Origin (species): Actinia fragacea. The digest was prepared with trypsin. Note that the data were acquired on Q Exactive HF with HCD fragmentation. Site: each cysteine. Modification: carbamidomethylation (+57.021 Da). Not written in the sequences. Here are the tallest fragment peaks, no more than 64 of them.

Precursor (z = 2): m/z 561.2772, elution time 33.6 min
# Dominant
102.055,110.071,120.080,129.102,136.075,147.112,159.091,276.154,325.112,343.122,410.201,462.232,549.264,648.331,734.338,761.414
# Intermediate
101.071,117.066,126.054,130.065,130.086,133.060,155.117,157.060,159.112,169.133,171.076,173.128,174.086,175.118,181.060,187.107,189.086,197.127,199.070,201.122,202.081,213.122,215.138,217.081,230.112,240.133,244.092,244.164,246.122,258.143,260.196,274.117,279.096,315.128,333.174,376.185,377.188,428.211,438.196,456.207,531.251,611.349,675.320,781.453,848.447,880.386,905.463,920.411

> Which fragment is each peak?
147.112 y1, 276.154 y2, 462.232 y3, 549.264 y4, 648.331 y5, 761.414 y6, 848.447 y7, 905.463 y8, 217.081 b2, 129.102 y1-H2O, 130.086 y1-NH3, 258.143 y2-H2O, 531.251 y4-H2O, 199.070 b2-H2O, 343.122 b4-H2O, 456.207 b5-H2O, 102.055 a1, 189.086 a2, 159.112 internal VS-CO, 173.128 internal SI-CO, 187.107 internal VS, 201.122 internal SI, 246.122 internal SW-CO, 274.117 internal SW, 159.091 immonium W

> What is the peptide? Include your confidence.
{"ESGSIVSWEK": "99%"}

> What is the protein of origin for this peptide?
Acetyltransferase component of pyruvate dehydrogenase complex (LOC116297632, A0A6P8I1U6, Actinia tenebrosa), residues 82 to 91.

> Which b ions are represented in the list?
b2.

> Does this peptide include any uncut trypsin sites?
Missed sites: 0.

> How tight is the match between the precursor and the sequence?
That is an error of -0.2 ppm, since the calculated m/z is 561.2773.